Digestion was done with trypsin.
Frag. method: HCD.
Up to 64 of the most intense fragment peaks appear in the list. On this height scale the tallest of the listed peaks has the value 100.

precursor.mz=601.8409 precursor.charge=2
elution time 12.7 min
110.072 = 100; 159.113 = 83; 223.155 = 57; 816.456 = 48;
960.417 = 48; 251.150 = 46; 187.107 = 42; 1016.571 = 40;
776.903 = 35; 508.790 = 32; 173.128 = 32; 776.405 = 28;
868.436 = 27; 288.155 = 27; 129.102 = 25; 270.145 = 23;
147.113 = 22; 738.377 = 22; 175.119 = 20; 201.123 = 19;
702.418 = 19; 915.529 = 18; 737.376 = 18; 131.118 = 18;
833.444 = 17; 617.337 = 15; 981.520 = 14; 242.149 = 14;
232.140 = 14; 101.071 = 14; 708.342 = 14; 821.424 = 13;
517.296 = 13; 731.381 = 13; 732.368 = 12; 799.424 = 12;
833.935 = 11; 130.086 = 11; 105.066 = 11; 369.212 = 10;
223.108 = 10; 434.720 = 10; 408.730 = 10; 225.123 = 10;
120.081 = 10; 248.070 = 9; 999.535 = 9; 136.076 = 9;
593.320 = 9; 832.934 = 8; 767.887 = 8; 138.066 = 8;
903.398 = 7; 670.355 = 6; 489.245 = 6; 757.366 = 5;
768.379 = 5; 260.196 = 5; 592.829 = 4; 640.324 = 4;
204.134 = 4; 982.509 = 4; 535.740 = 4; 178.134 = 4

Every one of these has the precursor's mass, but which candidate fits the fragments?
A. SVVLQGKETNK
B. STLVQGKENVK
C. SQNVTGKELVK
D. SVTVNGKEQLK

Answer D: SVTVNGKEQLK. Tally of matched b and y ions: 4 for A, 1 for B, 1 for C and 11 for D.

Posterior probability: 0.99
Identified fragments:
  101.071 imm(Q)
  129.102 y1-H2O
  130.086 y1-NH3
  147.113 y1
  159.113 a2
  187.107 b2
  260.196 y2
  270.145 b3-H2O
  288.155 b3
  369.212 b4-H2O
  408.730 y7(2+)
  508.790 y9(2+)
  517.296 y4
  592.829 precursor-H2O(2+)
  593.320 precursor-NH3(2+)
  702.418 y6
  799.424 y7-NH3
  816.456 y7
  915.529 y8
  999.535 y9-NH3
  1016.571 y9